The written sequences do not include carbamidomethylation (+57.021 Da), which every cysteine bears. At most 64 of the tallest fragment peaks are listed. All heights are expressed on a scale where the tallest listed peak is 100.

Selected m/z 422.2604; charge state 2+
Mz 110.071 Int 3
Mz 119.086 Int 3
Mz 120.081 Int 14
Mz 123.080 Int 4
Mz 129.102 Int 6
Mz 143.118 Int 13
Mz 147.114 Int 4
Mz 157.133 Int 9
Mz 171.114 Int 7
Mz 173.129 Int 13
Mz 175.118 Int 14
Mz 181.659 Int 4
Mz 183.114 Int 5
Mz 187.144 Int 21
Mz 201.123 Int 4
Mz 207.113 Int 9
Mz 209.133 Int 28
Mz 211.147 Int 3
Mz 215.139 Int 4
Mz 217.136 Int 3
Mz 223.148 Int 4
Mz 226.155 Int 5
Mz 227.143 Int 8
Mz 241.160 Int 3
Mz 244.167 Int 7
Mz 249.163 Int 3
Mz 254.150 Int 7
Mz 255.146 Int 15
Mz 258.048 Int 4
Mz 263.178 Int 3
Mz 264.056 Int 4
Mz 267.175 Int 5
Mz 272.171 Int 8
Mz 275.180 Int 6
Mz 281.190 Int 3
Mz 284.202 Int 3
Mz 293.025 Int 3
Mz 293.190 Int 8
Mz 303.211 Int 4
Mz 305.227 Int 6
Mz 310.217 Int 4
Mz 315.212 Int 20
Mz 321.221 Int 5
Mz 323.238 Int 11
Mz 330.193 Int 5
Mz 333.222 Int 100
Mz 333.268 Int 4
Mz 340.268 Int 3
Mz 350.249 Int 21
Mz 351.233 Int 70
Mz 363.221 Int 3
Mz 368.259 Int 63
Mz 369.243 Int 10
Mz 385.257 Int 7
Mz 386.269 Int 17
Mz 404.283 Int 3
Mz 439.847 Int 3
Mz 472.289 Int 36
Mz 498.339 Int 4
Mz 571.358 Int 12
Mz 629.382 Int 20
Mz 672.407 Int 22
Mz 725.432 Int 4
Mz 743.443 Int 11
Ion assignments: 472.289 [y4], 672.407 [y6], 255.146 [y2-NH3], 175.118 [y1], 143.118 [a2], 571.358 [y5], 743.443 [y7], 272.171 [y2], 385.257 [y3], 171.114 [b2], 244.167 [a3], 254.150 [b3-H2O], 725.432 [y7-H2O], 363.221 [y7-H2O++]
Match: VATVSLPR at M+1
Probability: 90%
Modifications: none; Molecular formula: C37H67N11O11; Calculated monoisotopic mass: 841.5022 Da; Measured neutral mass: 842.506 Da (M+1 peak)

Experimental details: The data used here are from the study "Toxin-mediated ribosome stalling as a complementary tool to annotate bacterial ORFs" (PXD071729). Sample species: Mycobacterium tuberculosis H37Rv. The proteins were cleaved with trypsin. Measured on Orbitrap Eclipse.